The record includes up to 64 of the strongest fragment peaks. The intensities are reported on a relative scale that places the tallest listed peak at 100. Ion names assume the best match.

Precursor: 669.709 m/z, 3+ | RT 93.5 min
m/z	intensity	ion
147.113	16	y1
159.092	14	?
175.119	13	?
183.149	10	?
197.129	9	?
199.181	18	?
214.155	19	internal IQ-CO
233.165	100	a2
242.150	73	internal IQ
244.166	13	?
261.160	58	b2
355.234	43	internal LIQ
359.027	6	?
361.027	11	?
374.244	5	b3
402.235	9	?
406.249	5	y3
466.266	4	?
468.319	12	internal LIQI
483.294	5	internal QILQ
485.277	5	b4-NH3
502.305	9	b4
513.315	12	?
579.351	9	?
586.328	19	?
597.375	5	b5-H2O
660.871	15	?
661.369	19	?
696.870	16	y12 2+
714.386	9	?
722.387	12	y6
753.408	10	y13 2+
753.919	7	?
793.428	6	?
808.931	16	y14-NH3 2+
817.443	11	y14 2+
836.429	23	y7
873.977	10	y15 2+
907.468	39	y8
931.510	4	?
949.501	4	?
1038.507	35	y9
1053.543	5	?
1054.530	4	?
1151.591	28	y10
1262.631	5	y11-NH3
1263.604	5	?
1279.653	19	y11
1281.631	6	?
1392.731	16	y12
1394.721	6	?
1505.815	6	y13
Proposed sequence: FLIQILQLMANSTQMKK (0.99)
PTMs: none
Intensity explained: 72%
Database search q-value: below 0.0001
Protein: N-alpha-acetyltransferase 40 (Naa40, Q8VE10)
Organism: Mus musculus
Residues the ladder does not order: F1-L2, S12-Q14, M15-K16

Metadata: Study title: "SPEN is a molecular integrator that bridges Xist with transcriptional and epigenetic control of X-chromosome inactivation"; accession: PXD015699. Origin (species): Mus musculus. Sample details: material: nuclear extract; extract: GFP-trap immunoprecipitate. The enzyme used for digestion was trypsin. Mass spectrometer Q Exactive HF-X, fragmentation HCD.